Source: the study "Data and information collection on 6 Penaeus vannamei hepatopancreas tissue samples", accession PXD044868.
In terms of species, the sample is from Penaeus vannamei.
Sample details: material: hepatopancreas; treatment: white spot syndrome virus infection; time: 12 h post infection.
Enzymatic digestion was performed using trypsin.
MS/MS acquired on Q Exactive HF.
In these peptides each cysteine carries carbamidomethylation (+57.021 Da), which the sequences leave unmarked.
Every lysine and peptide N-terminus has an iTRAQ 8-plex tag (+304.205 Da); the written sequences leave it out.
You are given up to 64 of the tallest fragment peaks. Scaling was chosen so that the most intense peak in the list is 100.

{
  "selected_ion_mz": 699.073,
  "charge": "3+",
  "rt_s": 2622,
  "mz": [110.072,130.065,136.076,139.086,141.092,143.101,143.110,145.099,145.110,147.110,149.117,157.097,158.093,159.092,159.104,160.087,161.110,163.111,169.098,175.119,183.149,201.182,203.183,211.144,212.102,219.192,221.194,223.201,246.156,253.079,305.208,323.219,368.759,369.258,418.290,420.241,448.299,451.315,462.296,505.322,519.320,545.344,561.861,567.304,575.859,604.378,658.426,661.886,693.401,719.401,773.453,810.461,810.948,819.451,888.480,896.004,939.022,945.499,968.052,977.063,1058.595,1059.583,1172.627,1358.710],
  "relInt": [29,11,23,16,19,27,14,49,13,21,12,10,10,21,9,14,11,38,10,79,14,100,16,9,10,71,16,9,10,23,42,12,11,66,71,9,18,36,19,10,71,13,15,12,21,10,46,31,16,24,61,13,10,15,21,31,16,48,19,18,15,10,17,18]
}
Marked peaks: 175.12 -> y1 +R | 246.16 -> y2 +A | 545.34 -> y5 +SLV | 658.43 -> y6 +I | 773.45 -> y7 +D | 888.48 -> y8 +N[Deamidated] | 945.50 -> y9 +G | 1058.60 -> y10 +L | 1172.63 -> y11 +N | 1358.71 -> y12 +W | 369.26 -> b1 2+ +K | 462.30 -> b2 2+ +W | 519.32 -> b3 2+ +N | 575.86 -> b4 2+ +L | 604.38 -> b5 2+ +G | 661.89 -> b6 2+ +N[Deamidated] | 719.40 -> b7 2+ +D | 819.45 -> b9 2+ +IS | 158.09 -> y1-NH3 | 810.46 -> b9-H2O 2+ | 810.95 -> b9-NH3 2+ | 693.40 -> precursor-NH3 3+ | 159.09 -> immonium W
Peptide: KWNLGN[Deamidated]DISLVAR, 99%
Modifications: deamidation on N6; Calculated mass: 2094.2047 Da; Matched intensity: 41%; Backbone bonds with an ion: 11 of 12; Precursor neutral mass: 2094.197 Da; Order taken from the database: L10-V11